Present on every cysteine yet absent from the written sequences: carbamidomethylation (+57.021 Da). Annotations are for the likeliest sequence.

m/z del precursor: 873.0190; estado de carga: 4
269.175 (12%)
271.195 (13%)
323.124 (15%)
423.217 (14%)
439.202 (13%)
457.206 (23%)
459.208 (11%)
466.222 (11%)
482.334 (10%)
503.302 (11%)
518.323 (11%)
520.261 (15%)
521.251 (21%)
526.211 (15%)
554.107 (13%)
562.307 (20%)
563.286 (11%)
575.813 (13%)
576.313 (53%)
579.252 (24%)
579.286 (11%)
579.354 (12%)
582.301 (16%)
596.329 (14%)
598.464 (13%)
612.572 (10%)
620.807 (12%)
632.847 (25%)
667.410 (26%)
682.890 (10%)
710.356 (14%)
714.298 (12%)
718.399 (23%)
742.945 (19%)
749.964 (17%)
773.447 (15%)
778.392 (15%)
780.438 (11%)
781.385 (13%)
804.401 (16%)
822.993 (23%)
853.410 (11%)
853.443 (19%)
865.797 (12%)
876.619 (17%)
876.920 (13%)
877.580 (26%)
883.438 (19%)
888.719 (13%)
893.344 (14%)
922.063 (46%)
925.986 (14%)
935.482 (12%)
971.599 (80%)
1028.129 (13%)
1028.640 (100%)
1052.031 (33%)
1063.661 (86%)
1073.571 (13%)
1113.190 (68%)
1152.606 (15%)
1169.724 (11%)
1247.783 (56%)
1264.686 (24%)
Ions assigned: {"y14^2+": 822.993, "y16^2+ +VV": 922.063, "y17^2+ +V": 971.599, "y18^2+ +I": 1028.129, "y19^2+ +A": 1063.661, "y20^2+ +V": 1113.190, "y21^2+ +L": 1169.724, "y23^2+ +GV": 1247.783, "b4": 457.206, "b7 +PNL": 781.385, "b12": 1264.686, "y12-NH3^2+": 667.410, "b4-H2O": 439.202}
Proposed peptide: AEQQPNLTIGVLVAIVVVFFSLFLKLIFGGKK (strong, 90%)
Formula: C170H274N38O40 | Monoisotopic mass: 3488.0575 Da | Error: -3.0 ppm | Intensity explained: 35% | Residues whose order the peaks leave open: A1-Q4, P5-L7, T8-I9, G10-V11, F19-K32

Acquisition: Source species: Arabidopsis thaliana. Sample conditions: extract: IgG bead affinity purification, in-gel tryptic digest. The proteins were cleaved with trypsin. What were the spectra measured on? maXis.